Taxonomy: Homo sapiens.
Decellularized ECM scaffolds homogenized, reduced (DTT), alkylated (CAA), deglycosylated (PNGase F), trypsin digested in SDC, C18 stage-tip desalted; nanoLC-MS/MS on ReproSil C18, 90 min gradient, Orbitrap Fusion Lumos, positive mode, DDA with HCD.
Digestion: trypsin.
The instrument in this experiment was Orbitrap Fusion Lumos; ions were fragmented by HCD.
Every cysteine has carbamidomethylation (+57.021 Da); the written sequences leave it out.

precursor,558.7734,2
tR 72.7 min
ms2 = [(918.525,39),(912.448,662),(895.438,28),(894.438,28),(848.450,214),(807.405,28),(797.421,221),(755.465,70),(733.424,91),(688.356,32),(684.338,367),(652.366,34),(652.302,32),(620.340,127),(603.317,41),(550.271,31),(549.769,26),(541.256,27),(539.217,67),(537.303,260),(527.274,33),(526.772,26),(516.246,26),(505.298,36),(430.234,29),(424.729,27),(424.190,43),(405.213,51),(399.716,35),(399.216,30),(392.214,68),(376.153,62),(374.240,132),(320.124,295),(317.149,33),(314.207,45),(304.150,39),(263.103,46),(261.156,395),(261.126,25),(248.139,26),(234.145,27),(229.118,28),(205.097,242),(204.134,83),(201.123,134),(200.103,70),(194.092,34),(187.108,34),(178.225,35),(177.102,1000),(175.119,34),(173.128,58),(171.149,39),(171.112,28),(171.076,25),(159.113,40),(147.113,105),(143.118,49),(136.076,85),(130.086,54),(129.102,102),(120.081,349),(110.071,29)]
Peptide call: GFDLM[Oxidation]YIGGK - near certain, 99%
Modified residues: oxidation on M5; Molecular formula: C51H77N11O15S; Precursor error: +0.1 ppm; Bonds covered: 8 of 9; Neutral mass: 1115.532 Da
Identified fragments: 177.10 = a2, 912.45 = y8, 261.16 = y3, 684.34 = y6, 120.08 = imm(F), 320.12 = b3, 537.30 = y5, 205.10 = b2, 797.42 = y7, 848.45 = y8-CH4SO, 201.12 = internal-DL-CO, 374.24 = y4, 620.34 = y6-CH4SO, 147.11 = y1, 129.10 = y1-H2O, 733.42 = y7-CH4SO, 136.08 = imm(Y), 204.13 = y2, 539.22 = internal-DLM[Oxidation]Y, 376.15 = internal-DLM[Oxidation], 130.09 = y1-NH3, 143.12 = internal-IG-CO, 263.10 = internal-FD, 424.19 = internal-LM[Oxidation]Y, 187.11 = y2-NH3, 527.27 = precursor-CH4SO^2 M+1, 550.27 = precursor-H2O^2 M+1, 399.22 = y7^2, 895.44 = y8-H2O M+1, 171.11 = internal-IG, 894.44 = y8-H2O, 229.12 = internal-DL, 516.25 = b5-CH4SO, 549.77 = precursor-H2O^2, 526.77 = precursor-CH4SO^2, 261.13 = internal-LM[Oxidation]